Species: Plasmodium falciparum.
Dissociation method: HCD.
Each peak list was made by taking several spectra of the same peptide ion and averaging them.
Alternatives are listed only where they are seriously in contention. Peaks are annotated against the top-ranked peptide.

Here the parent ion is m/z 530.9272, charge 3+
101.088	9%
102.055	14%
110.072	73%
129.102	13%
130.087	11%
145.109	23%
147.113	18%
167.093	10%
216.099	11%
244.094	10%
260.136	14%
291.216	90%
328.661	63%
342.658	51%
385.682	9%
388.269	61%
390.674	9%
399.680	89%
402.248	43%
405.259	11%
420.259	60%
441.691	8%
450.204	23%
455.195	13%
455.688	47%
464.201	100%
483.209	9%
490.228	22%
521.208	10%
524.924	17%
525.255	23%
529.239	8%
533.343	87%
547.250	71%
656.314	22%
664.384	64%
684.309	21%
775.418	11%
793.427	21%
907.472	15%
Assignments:
- imm(E), 102.055
- imm(H), 110.072
- cleaved tag, 145.109
- int. NE-28, 216.099
- int. NE, 244.094
- b1, 260.136
- y1, 291.216
- b5(2+), 342.658
- b6-18(2+), 390.674
- b6(2+), 399.680
- y2-18, 402.248
- y2, 420.259
- b7-18(2+), 455.195
- b7-17(2+), 455.688
- b7(2+), 464.201
- b3, 490.228
- b8-17(2+), 521.208
- precursor-18(3+), 524.924
- precursor-17(3+), 525.255
- b4-18, 529.239
- y3, 533.343
- b4, 547.250
- a5, 656.314
- y4, 664.384
- b5, 684.309
- y5-18, 775.418
- y5, 793.427
- y6, 907.472
Best candidate: (itraq4)-DTEGHNEMLEK(itraq4)
Match confidence: 0.99
Molecular formula: C60[13C]6H107N17[15N]2O24S; Monoisotopic mass: 1589.7599 Da; Bond coverage: 9 of 10; Order not fixed by the main ion series: T2-E3